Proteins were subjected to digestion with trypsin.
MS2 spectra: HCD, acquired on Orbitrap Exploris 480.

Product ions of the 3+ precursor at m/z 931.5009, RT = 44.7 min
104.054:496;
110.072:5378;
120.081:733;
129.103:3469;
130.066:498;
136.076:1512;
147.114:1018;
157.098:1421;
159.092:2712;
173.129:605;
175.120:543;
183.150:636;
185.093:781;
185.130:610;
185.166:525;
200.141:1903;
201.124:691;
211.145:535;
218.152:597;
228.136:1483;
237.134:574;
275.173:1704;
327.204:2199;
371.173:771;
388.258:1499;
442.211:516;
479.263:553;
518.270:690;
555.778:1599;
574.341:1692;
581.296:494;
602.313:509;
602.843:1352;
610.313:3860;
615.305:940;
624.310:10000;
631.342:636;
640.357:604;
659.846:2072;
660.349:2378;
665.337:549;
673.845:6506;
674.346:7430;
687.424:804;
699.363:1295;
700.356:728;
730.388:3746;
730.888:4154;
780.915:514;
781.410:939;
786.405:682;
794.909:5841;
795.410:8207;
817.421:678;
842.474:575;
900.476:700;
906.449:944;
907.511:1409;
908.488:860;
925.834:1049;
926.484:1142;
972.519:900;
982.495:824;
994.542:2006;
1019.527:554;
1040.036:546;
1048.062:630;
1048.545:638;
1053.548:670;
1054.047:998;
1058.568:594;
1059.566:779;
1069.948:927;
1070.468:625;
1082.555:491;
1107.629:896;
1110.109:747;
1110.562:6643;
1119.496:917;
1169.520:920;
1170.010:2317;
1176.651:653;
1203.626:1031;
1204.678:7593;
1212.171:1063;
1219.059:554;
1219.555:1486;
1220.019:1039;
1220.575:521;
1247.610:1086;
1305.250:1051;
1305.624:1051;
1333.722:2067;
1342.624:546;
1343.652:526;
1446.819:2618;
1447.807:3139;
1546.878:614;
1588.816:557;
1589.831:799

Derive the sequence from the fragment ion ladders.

Precursor (3+) at m/z 931.5009: neutral mass 2791.481 Da.

Series: y; read from: C-terminus; start: water plus a proton (19.018):
y1 147.114: +128.096 = K
y2 218.152: +71.038 = A
y3 275.173: +57.021 = G
y4 388.258: +113.085 = L/I
y5 574.341: +186.083 = W
y6 687.424: +113.083 = L/I
y8 907.511: +220.087 = possibly G + Y
y9 994.542: +87.031 = S
y10 1107.629: +113.087 = L/I
y11 1204.678: +97.049 = P
y12 1333.722: +129.044 = E
y13 1446.819: +113.097 = L/I
Mass difference, last y ion to MH+: 1345.67 = an unresolved gap

The b series goes from the N-terminus, and its starting value is a proton (1.007):
b2 185.093: +184.086 = possibly P + S
b3 371.173: +186.080 = W
b4 442.211: +71.038 = A
b6 699.363: +257.152 = possibly E + K, or R + T
b8 982.495: +283.132 = possibly P + W
b9 1110.562: +128.067 = Q
b10 1247.610: +137.048 = H
b? 1588.816: +341.206 = an unresolved gap

Across the two ladders, b 1247.610 to the complement of y 1446.819: 99.07 = V

Putting the steps together: [184.086]WA[257.152][283.132]QHVLEPLS[220.087]LWLGAK. This is not a full sequence. Read L as L or I.

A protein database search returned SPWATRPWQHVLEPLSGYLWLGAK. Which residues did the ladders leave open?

SP accounts for the 184.086 gap (calc. 184.085).
TR accounts for the 257.152 gap (calc. 257.149).
PW accounts for the 283.132 gap (calc. 283.132).
GY accounts for the 220.087 gap (calc. 220.085).
The peptide's calculated mass is 2791.460 Da.

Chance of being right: 99%
Marked peaks:
624.310: b10^2
795.410: b13^2 iso1
1204.678: y11
674.346: b11^2 iso1
1110.562: b9
673.845: b11^2
794.909: b13^2
110.072: imm H
730.888: b12^2 iso1
730.388: b12^2
129.103: y1-18
159.092: imm W
1446.819: y13
1333.722: y12
994.542: y9
200.141: y2-18
275.173: y3
574.341: y5
555.778: b9^2
136.076: imm Y
388.258: y4
157.098: a2
907.511: y8
602.843: y11^2
699.363: b6
1247.610: b10
147.114: y1
615.305: b10-18^2
1107.629: y10
982.495: b8
687.424: y6
1589.831: b13 iso1
185.093: b2
371.173: b3
201.124: y2-17
183.150: internal PL-28
218.152: y2
1588.816: b13
479.263: internal HVLE
665.337: b11-17^2
211.145: internal PL
442.211: b4
1082.555: a9